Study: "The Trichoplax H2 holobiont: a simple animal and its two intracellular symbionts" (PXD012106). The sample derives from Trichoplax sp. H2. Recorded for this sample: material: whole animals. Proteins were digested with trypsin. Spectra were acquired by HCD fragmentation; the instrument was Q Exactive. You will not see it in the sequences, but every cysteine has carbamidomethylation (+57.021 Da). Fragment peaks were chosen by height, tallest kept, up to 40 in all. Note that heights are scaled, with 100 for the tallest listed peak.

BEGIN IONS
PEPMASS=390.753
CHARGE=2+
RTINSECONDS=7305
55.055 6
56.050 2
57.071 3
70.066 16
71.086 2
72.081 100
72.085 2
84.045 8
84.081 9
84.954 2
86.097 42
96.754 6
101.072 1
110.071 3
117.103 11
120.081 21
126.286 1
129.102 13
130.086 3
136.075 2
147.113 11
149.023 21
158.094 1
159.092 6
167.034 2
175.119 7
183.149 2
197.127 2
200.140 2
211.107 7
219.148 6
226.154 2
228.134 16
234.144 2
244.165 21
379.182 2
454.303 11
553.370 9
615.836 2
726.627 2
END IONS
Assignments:
72.081,imm V
86.097,imm L/I
244.165,y2
228.134,b2
70.066,imm P
129.102,y1-H2O
454.303,y4
147.113,y1
553.370,y5
84.081,imm K-NH3
84.045,imm Q-NH3
211.107,b2-NH3
130.086,y1-NH3
226.154,y2-H2O
197.127,internal VP
200.140,a2
101.072,imm Q
Suggested sequence: VQVPLPK
P(correct): 0.90
Chemical formula: C37H65N9O9; Share of listed intensity explained: 71%; Cleavages seen: 4 of 6; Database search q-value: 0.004